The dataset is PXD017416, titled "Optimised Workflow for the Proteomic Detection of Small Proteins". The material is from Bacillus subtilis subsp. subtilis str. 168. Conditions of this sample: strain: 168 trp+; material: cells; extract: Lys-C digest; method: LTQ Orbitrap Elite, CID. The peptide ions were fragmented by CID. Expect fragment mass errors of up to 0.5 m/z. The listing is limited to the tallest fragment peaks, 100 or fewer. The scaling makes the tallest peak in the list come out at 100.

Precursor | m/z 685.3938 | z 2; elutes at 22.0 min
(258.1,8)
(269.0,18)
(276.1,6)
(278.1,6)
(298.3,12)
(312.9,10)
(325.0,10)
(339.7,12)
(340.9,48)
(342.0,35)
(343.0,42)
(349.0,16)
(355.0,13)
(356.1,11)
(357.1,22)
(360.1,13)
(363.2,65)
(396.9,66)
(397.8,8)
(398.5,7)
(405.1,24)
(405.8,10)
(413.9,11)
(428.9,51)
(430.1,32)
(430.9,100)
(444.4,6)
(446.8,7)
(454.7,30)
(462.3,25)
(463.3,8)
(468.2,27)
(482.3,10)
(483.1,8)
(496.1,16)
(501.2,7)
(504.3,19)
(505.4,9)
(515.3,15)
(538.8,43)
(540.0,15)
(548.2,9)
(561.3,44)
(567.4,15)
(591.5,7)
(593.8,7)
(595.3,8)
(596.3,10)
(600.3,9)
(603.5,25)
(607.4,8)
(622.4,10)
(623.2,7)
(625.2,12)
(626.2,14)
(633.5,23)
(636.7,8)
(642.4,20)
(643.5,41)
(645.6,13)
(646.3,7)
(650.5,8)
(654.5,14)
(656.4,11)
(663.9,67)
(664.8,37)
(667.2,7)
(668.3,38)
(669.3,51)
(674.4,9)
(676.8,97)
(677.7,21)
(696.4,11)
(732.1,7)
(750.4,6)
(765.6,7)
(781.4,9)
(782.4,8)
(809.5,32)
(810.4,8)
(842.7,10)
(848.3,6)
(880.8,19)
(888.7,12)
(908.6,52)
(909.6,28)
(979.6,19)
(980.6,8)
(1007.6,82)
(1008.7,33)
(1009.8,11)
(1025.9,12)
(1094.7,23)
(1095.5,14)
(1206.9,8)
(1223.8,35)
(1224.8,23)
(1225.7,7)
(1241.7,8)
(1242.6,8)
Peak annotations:
ion	m/z
y2+	276.1
y3+	363.2
y4-H2O+	444.4
y4+	462.3
y4+ iso1	463.3
b4+	482.3
y5+	561.3
a5+	567.4
b5+	595.3
y11++	607.4
y6+	674.4
prec-H2O++	676.8
b6+	696.4
b7+	809.5
b7+ iso1	810.4
y8+	888.7
b8+	908.6
b8+ iso1	909.6
b9+	1007.6
b9+ iso1	1008.7
b10+	1094.7
b11+	1223.8
b11+ iso1	1224.8
Sequences that fit:
- RTSHITIVVSEK 0.99
Modified residues: none | Calculated monoisotopic mass: 1368.7725 Da | Bond coverage: 9 of 11 | Organism: Bacillus subtilis | Residues whose order the peaks leave open: T2-H4